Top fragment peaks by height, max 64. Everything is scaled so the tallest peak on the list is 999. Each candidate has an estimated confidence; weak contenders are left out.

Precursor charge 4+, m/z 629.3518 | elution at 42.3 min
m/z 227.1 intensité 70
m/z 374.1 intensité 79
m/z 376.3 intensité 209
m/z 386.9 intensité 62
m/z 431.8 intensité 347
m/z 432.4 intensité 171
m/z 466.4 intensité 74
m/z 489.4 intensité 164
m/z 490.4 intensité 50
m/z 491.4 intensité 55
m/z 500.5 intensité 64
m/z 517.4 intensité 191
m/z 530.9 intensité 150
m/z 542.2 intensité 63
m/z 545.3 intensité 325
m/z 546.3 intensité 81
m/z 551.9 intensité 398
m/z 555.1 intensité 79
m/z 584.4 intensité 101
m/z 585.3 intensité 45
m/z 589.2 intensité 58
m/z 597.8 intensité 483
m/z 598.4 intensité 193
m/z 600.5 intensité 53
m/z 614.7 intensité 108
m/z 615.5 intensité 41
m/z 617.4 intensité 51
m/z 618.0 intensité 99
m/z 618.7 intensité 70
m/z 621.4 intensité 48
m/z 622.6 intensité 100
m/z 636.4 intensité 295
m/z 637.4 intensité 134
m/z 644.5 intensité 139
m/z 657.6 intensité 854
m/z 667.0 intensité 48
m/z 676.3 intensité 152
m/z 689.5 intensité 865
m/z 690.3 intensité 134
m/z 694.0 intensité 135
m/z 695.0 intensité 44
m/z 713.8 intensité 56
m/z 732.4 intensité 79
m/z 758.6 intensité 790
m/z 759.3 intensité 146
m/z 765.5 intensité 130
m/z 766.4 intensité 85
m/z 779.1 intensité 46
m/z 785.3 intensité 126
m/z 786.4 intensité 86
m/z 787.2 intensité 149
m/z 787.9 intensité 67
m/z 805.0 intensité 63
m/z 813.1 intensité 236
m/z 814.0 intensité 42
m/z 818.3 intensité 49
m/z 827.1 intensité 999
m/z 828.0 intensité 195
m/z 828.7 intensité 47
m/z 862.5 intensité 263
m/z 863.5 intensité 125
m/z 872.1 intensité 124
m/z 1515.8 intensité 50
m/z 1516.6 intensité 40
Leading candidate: [TMT6plex]-VSEARPSTMVVEHPEFLK[TMT6plex] - 0.99
PTMs: a TMT 6/10/11-plex tag on the N-terminus and a TMT 6/10/11-plex tag on K18; Theoretical neutral mass: 2513.3718 Da; Error: +2.5 ppm; Explained intensity: 59%; Bonds covered: 10 of 17; Protein: Gelsolin (Gsn, P13020); Residues: 42-59; Organism: Mus musculus; Measured neutral mass: 2513.378 Da; Residues the ladder does not order: V1-E3, A4-R5, P6-V10
Identified fragments: [(376.3, "y1"), (489.4, "y2"), (636.4, "y3"), (765.5, "y4"), (862.5, "y5"), (431.8, "y5++"), (500.5, "y6++"), (614.7, "y8++"), (872.1, "y13++"), (657.6, "y15+++"), (545.3, "b3"), (386.9, "b5++"), (644.5, "b10++"), (694.0, "b11++"), (1515.8, "b12"), (758.6, "b12++"), (827.1, "b13++"), (551.9, "b13+++"), (676.3, "b16+++"), (598.4, "b4-H2O"), (517.4, "a3"), (490.4, "y2 iso1"), (546.3, "b3 iso1"), (637.4, "y3 iso1"), (863.5, "y5 iso1"), (1516.6, "b12 iso1")]

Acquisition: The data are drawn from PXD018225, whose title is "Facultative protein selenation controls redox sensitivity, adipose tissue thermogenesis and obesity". The sample derives from Mus musculus. Digestion was done with trypsin. The measurements used LTQ Orbitrap Velos as the mass spectrometer and CID for fragmentation. The fragment scans are low resolution (about ±0.5 m/z).